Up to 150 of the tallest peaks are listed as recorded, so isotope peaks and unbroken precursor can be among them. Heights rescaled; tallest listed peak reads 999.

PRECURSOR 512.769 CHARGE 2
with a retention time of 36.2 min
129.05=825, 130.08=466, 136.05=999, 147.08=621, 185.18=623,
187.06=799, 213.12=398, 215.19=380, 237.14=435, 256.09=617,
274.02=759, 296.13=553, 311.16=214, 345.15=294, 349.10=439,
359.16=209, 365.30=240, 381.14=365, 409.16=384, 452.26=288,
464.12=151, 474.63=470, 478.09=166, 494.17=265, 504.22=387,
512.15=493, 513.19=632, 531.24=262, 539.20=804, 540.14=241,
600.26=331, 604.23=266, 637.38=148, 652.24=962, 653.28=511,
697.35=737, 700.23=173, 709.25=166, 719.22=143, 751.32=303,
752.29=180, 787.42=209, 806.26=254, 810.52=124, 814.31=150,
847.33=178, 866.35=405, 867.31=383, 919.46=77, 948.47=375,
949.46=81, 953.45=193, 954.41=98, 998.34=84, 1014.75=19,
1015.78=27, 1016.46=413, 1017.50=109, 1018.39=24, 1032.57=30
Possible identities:
- ASDVISSFAK, 0.99
Elemental formula: C45H73N11O16
Explained intensity: 35%
Bonds covered: 8 of 9
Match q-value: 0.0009
Peak labels: y6 (652.24), y1-18 (129.05), y5 (539.20), b3 (274.02), y1 (147.08), b3-18 (256.09), y6 iso1 (653.28), y8 (866.35), y7 (751.32), a4 (345.15), y4 (452.26), y5 iso1 (540.14), y3 (365.30), y9 (953.45), y7 iso1 (752.29), y9 iso1 (954.41)

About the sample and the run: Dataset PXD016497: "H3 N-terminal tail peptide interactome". The sample comes from Xenopus laevis. Conditions of this sample: material: egg extract; extract: biotinylated H3.3 N-terminal tail peptide pull-down, streptavidin beads. enzyme=trypsin. Spectra from Orbitrap Fusion, fragmentation method HCD. Low-resolution MS/MS; allow 0.5 m/z on fragment masses.